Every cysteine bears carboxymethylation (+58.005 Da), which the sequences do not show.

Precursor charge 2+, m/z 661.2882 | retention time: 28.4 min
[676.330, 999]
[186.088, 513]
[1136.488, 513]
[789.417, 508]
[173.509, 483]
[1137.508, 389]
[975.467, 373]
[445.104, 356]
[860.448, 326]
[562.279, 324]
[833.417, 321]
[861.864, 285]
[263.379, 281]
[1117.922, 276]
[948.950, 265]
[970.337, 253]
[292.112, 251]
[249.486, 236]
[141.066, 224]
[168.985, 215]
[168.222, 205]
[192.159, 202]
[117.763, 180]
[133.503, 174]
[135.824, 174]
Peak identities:
  562.279 y(5)
  676.330 y(6) +N
  789.417 y(7) +I
  860.448 y(8) +A
  975.467 y(9) +D
  1136.488 y(10) +C
  186.088 b(2) +AN
  445.104 b(4)-NH3
Best candidate: ANCDAINTDQAK - 99%
Error: +0.2 ppm | Precursor neutral mass: 1320.562 Da

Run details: Sample source (organism): Mytilus edulis. The protease here was trypsin. The measurements were made on Orbitrap Fusion.